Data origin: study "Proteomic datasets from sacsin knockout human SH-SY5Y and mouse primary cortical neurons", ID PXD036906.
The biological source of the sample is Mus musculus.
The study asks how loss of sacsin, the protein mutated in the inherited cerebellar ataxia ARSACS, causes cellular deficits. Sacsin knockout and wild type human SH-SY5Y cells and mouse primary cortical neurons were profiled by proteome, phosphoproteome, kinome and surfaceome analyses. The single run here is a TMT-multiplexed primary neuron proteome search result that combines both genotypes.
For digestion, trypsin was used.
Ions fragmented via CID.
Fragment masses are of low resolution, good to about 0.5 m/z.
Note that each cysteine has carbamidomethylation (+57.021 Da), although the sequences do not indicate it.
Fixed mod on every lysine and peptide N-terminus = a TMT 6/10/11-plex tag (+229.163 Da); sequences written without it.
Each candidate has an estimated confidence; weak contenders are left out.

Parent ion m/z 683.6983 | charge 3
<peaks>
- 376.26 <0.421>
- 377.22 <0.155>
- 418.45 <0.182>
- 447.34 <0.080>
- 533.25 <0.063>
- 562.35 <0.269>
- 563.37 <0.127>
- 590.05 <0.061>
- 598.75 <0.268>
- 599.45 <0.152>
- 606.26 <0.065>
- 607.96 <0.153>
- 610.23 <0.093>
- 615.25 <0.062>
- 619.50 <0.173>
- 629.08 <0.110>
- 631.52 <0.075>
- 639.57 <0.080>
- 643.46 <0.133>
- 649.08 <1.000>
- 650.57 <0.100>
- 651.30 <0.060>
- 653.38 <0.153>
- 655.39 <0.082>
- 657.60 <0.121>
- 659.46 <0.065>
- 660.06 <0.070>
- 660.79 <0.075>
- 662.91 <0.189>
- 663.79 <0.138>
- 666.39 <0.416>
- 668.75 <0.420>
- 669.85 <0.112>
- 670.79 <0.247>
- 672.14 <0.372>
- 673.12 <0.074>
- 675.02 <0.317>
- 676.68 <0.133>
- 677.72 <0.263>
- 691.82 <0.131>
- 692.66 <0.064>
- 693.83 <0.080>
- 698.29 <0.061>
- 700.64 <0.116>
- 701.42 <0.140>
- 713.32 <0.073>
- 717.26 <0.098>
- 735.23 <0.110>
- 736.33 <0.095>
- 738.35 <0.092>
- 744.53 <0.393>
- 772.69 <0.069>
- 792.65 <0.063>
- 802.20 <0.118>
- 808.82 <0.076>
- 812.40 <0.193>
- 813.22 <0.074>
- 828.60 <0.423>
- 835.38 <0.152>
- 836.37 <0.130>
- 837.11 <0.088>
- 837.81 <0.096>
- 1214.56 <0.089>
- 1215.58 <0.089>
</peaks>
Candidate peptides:
- LQNQVN(deam)GTEWSWK (prob. 95%)
Modifications: deamidation on N6 | Elemental formula: C87[13C]8H143N21[15N]2O27 | Theoretical neutral mass: 2048.0733 Da | Precursor mass error: -0.1 ppm | Intensity explained: 51% | Bond coverage: 7 of 12
Ion assignments: 376.26 is y1 | 377.22 is y1 isotope | 418.45 is y4^2 | 533.25 is y6^2 | 562.35 is y2 | 563.37 is y2 isotope | 598.75 is b9-H2O^2 | 607.96 is b9^2 | 619.50 is y8^2 | 649.08 is y3 | 668.75 is y9^2 | 677.72 is parent-H2O^3 | 691.82 is b10-H2O^2 | 700.64 is b10^2 | 713.32 is b4 | 744.53 is b11^2 | 812.40 is b5 | 813.22 is b5 isotope | 828.60 is b12-H2O^2 | 835.38 is y4 | 837.81 is b12^2 | 1214.56 is b9